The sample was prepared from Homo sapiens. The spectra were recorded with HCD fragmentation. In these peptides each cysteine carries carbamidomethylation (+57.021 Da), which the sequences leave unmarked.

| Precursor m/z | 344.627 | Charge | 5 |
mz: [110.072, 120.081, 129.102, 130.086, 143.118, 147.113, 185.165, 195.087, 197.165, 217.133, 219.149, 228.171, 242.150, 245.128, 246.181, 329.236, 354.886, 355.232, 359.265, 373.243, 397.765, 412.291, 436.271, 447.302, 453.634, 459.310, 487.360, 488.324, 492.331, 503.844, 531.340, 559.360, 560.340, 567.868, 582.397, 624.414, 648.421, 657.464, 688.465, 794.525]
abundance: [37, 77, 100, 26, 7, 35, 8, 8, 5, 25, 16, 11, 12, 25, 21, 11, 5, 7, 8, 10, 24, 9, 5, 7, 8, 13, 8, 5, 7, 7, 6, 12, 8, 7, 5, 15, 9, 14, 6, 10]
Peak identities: 110.072 = immonium H | 120.081 = immonium F | 129.102 = y1-H2O+ | 130.086 = y1-NH3+ | 147.113 = y1+ | 195.087 = int HG | 217.133 = a2+ | 228.171 = y2-H2O+ | 242.150 = int IQ | 245.128 = b2+ | 246.181 = y2+ | 329.236 = y6++ | 354.886 = b9+++ | 355.232 = int IQL | 359.265 = y3+ | 397.765 = y7++ | 412.291 = int GLKL | 447.302 = y8++ | 459.310 = y12+++ | 487.360 = y4+ | 488.324 = int FVKI | 492.331 = y13+++ | 503.844 = y9++ | 559.360 = y10-NH3++ | 560.340 = b10++ | 567.868 = y10++ | 624.414 = y11++ | 657.464 = y6+ | 688.465 = y12++ | 794.525 = y7+
Suggested sequence: PFVKIQLVHGLKLVK
Estimated confidence: confident
Other contenders: none in contention
Molecular formula: C84H143N21O17 | Protein: Synaptotagmin-17 (SYT17, Q9BSW7) | Protein positions: 359-373 | Organism: Homo sapiens | Precursor neutral mass: 1718.099 Da | Order not shown by the fragments: P1-F2